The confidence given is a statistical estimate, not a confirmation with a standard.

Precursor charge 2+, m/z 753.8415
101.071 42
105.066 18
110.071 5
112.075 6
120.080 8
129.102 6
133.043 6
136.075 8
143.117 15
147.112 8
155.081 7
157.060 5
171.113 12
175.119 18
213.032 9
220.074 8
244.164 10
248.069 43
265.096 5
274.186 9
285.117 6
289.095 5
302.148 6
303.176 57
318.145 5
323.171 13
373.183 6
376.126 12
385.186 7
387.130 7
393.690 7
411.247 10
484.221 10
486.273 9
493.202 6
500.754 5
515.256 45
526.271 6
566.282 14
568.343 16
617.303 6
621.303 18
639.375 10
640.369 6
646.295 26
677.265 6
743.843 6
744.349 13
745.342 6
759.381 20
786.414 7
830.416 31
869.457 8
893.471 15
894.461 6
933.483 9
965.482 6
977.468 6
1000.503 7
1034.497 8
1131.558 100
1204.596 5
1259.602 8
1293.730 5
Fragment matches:
101.07 → imm(Q)
120.08 → imm(F)
133.04 → imm(C(cam))
155.08 → int. PG
175.12 → y1
220.07 → a2
248.07 → b2
289.10 → int. C[+57.0215]Q
302.15 → int. PGF
303.18 → y2
373.18 → int. PGFA
376.13 → b3
515.26 → y4
566.28 → y10 2+
621.30 → y11-H2O 2+
646.30 → y5
677.27 → b6
759.38 → y6
830.42 → y7
1034.50 → y9
1131.56 → y10
1259.60 → y11
Leading candidate: SC[+57.0215]QPGFALMPDQR
How sure: secure
Next best: -
PTMs: carbamidomethylation on C2; Precursor error: -4.7 ppm; Share of listed intensity explained: 59%; Backbone bonds with an ion: 9 of 12; Protein match: Fibrillin-1 (FBN1, P35555); Residues: 1222-1234; Measured neutral mass: 1505.668 Da; Order not shown by the fragments: S1-C2, G5-F6, P10-D11

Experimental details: Species: Homo sapiens. Fragmentation technique: HCD.